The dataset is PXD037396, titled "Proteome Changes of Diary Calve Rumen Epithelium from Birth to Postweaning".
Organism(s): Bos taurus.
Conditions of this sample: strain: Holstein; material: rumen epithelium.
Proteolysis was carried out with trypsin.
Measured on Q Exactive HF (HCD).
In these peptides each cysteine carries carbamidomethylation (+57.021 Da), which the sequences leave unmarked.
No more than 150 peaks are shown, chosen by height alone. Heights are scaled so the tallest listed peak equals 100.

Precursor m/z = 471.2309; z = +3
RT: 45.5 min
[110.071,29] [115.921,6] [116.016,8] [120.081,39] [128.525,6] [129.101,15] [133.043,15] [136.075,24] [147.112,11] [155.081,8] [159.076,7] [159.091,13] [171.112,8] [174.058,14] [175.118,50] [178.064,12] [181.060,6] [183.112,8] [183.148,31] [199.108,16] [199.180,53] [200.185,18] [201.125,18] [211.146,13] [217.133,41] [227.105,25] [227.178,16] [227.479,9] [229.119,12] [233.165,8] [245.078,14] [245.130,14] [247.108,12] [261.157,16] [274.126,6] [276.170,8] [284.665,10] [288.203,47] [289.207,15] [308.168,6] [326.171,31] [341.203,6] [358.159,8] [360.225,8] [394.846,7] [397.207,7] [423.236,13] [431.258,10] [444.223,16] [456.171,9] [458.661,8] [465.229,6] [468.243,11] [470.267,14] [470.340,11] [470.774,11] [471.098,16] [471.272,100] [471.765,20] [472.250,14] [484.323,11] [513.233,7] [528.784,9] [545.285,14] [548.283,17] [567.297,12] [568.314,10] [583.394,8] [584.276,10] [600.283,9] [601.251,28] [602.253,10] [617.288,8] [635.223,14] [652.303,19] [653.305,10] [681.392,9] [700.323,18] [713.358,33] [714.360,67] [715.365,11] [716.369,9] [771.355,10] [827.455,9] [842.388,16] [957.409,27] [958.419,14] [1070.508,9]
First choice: PFPLDAAVECHR (confidence 0.99)
Theoretical neutral mass: 1410.6714 Da | Precursor error: -0.4 ppm | Intensity explained: 27% | Bond coverage: 8 of 11 | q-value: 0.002 | Source protein: Hemopexin (HPX, Q3SZV7) | Species: Bos taurus | Termini: one end was not made by the enzyme | Residues whose order the peaks leave open: P1-F2, E9-H11
Peak labels: 110.071 is immonium H | 120.081 is immonium F | 133.043 is immonium C(cam) | 175.118 is y1 | 217.133 is a2 | 245.130 is b2 | 326.171 is PLD internal | 397.207 is PLDA internal | 465.229 is precursor-H2O+++ | 468.243 is PLDAA internal | 584.276 is y10++ | 601.251 is y4 | 602.253 is y4 13C | 700.323 is y5 | 771.355 is y6 | 842.388 is y7 | 957.409 is y8 | 958.419 is y8 13C | 1070.508 is y9